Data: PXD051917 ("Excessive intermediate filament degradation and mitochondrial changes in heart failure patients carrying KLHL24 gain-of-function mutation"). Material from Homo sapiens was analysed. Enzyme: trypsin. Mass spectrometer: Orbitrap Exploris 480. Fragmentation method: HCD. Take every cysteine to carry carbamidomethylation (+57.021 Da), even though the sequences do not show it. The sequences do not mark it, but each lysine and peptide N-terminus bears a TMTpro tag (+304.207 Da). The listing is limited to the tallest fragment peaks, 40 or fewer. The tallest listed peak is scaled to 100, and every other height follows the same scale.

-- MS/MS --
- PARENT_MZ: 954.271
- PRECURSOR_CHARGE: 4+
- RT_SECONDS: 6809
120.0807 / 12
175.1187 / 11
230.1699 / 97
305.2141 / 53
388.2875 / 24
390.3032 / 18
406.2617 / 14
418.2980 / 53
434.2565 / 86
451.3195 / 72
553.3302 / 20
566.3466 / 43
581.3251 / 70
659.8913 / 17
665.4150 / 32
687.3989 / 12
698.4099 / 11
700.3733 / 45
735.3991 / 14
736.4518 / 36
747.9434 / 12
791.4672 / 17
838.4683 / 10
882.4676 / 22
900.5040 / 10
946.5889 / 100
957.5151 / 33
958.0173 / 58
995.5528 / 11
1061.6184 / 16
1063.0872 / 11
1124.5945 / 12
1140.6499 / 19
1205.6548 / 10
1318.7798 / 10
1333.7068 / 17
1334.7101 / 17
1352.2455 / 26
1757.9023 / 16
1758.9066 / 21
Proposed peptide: LPGDKEFVSWQQDLEDSVKPTQQAR, strong
PTMs: only the fixed ones | Formula: C151[13C]21H272N38[15N]6O52 | Calculated monoisotopic mass: 3813.0519 Da | Share of listed intensity explained: 24% | Backbone bonds with an ion: 9 of 24 | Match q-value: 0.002 | Order not fixed by the main ion series: P2-D4, K5-F7, W10-D13, L14-D16, S17-K19, P20-A24
Ions assigned: 120.0807 immonium F, 175.1187 y1, 305.2141 tag ion, 390.3032 a1, 418.2980 b1, 659.8913 y9^2, 687.3989 b4, 698.4099 b7^2, 700.3733 y6, 747.9434 b8^2, 791.4672 b9^2, 838.4683 y12^2, 1318.7798 y9